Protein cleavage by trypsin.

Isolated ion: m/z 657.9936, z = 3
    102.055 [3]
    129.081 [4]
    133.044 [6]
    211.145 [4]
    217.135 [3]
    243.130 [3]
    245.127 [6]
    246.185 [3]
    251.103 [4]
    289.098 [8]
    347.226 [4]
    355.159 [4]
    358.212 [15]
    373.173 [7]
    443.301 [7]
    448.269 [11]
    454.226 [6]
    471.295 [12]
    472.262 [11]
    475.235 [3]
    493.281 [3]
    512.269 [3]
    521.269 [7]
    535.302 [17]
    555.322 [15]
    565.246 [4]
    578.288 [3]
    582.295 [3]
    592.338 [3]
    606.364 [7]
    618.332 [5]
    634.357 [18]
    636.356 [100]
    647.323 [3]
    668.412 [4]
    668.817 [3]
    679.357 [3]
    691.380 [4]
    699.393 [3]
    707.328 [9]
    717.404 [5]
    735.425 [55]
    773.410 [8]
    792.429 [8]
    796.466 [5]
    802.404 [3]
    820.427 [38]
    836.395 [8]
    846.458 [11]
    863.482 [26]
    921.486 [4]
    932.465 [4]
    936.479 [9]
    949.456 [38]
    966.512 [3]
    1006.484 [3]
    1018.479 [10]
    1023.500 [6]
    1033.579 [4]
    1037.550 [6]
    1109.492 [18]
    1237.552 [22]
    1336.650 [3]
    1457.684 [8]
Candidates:
  LPFIYGEEC(cam)QVTSTTVK 98%
Modified residues: carbamidomethylation on C9
Elemental formula: C88H138N20O29S
Precursor error: -3.5 ppm
Intensity explained: 72%
Stretches of unproven order: L1-P2, V16-K17
Fragment annotation:
y2+: 246.185
y3+: 347.226
y4+: 448.269
y5+: 535.302
y6+: 636.356
y7+: 735.425
y8+: 863.482
y9+: 1023.500
y9++: 512.269
b2+: 211.145
b3+: 358.212
b4+: 471.295
b5+: 634.357
b6+: 691.380
b7+: 820.427
b8+: 949.456
b9+: 1109.492
b10+: 1237.552
b11+: 1336.650
y7-H2O+: 717.404
y8-NH3+: 846.458
y9-NH3+: 1006.484
b7-H2O+: 802.404
a4+: 443.301
a5+: 606.364
a7+: 792.429
int(PF): 245.127
int(C(cam)Q): 289.098
imm. E: 102.055
imm. C(cam): 133.044